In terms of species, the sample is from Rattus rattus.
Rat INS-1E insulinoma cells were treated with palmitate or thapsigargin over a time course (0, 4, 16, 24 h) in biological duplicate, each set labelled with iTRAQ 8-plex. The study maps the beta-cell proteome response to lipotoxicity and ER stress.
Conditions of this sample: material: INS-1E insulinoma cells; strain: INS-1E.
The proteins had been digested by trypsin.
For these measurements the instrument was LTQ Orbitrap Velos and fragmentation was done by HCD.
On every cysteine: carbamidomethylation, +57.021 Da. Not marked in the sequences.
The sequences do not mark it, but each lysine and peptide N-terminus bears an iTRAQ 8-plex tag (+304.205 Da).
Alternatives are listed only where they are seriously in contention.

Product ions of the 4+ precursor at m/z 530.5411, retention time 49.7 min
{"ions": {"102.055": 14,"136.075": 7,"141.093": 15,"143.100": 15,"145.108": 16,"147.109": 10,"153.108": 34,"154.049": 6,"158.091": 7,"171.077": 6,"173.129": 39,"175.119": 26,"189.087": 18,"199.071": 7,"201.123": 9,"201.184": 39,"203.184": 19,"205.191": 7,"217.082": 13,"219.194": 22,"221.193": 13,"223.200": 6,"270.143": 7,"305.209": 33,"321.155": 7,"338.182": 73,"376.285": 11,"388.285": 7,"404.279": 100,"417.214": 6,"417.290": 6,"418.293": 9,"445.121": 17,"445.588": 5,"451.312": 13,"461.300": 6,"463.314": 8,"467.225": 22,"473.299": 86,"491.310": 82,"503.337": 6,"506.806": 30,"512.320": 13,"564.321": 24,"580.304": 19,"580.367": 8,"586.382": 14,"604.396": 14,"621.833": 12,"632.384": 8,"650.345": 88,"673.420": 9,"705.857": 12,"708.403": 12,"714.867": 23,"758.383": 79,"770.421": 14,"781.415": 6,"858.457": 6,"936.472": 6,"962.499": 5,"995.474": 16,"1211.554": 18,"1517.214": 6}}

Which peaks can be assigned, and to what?
404.279 (b1); 650.345 (y8 2+); 473.299 (b2-H2O); 491.310 (b2); 758.383 (y10 2+); 338.182 (y2); 173.129 (int SI-CO); 305.209 (tag ion); 506.806 (y5 2+); 175.119 (y1); 564.321 (y6 2+); 714.867 (y9 2+); 467.225 (y3); 580.304 (y4); 189.087 (int SE-CO); 102.055 (immonium E); 586.382 (b3-H2O); 770.421 (b9 2+); 604.396 (b3); 217.082 (int SE); 621.833 (y7 2+); 705.857 (y9-H2O 2+); 376.285 (a1); 201.123 (int SI); 673.420 (b4-H2O); 463.314 (a2); 321.155 (y2-NH3); 199.071 (int SE-H2O); 136.075 (immonium Y); 158.091 (y1-NH3)

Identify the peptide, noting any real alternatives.
VSISEGDDKIEYR - 99%

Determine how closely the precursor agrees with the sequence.
-3.1 ppm, based on a calculated m/z of 530.5427.

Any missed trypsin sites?
Count: 1. Location: after K9.

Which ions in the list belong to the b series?
b1, b2, b3 and b9.